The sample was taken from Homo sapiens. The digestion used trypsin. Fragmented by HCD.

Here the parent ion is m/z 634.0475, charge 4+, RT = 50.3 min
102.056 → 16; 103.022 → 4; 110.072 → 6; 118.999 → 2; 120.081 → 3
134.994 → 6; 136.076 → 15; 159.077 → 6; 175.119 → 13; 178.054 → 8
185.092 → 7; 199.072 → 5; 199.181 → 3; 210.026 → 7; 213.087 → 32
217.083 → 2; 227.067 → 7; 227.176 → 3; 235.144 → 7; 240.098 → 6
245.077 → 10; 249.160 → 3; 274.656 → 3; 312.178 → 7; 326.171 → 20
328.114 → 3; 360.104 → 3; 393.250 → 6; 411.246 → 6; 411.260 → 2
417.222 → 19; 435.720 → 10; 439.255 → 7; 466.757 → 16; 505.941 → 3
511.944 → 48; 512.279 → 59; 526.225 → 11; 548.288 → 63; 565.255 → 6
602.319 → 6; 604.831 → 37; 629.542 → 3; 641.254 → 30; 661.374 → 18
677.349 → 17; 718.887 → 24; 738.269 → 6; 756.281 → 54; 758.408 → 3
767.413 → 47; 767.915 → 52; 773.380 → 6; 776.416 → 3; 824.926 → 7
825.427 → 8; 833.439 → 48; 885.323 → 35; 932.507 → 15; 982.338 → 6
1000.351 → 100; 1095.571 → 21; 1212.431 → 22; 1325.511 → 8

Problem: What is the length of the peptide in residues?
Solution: It contains 21 residues.

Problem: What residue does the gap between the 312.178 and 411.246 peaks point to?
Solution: Delta = 99.068; match: valine (V) (residue mass 99.068).

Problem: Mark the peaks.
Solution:
175.119 y1 +R
312.178 y2 +H
411.246 y3 +V
274.656 y4++ +H
677.349 y5 +E
776.416 y6 +V
833.439 y7 +G
417.222 y7++
932.507 y8 +V
466.757 y8++
1095.571 y9 +Y
548.288 y9++
604.831 y10++ +I
661.374 y11++ +L
718.887 y12++ +D
767.413 y13++ +P
511.944 y13+++
824.926 y14++ +D
526.225 b4
641.254 b5 +D
756.281 b6 +D
885.323 b7 +E
1000.351 b8 +D
1212.431 b10 +PD
1325.511 b11 +L
758.408 y6-H2O
738.269 b6-H2O
982.338 b8-H2O
629.542 prec-H2O++++
185.092 int(DP-CO)
199.181 int(LI-CO)
213.087 int(DP)
217.083 int(ED-CO)
227.067 int(ED-H2O)
227.176 int(LI)
245.077 int(ED)
326.171 int(PDL)
328.114 int(DPD)
360.104 int(EDD)
439.255 int(PDLI)
602.319 int(PDLIY)
102.056 immonium E
110.072 immonium H
136.076 immonium Y
512.279 y13+++ isotope
767.915 y13++ isotope
825.427 y14++ isotope

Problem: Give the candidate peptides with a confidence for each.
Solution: [-17.0265]-QREEDDEDPDLIYVGVEHVHR
Chance of being right: 99%

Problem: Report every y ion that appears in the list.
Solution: y1, y2, y3, y4, y5, y6, y7, y8, y9, y10, y11, y12, y13 and y14.